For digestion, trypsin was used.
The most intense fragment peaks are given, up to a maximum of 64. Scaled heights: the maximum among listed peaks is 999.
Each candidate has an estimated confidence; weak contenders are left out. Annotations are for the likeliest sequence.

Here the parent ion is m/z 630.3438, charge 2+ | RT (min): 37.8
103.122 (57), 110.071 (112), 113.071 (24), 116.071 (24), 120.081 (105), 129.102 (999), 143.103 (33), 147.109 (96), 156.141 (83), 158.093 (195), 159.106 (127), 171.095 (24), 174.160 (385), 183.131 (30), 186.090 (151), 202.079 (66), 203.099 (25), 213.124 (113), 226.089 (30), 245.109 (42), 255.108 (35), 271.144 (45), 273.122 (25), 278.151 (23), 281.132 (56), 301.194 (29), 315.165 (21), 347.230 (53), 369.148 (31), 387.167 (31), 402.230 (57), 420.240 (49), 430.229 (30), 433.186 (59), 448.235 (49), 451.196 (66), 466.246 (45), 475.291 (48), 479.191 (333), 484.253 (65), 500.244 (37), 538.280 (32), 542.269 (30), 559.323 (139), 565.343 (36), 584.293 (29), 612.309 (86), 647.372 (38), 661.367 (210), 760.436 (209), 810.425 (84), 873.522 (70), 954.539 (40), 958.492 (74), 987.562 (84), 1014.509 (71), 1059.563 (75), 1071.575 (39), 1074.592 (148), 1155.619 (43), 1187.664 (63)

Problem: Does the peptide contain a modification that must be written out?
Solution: No reportable modification.

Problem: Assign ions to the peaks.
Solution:
129.102	y1-H2O
158.093	a2
186.090	b2
255.108	b3-H2O
273.122	b3
315.165	internal-SNI
347.230	y3
369.148	b4-H2O
387.167	b4
475.291	y4
500.244	b5
661.367	y5
760.436	y6
873.522	y7
987.562	y8
1074.592	y9

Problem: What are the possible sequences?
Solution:
* NASNIVWQSLK 0.99

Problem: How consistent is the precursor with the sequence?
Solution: A theoretical m/z of 630.3408 puts the error at +4.8 ppm.

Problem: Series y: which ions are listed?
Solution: y3, y4, y5, y6, y7, y8 and y9.

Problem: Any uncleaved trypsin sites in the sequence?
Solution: No missed cleavages.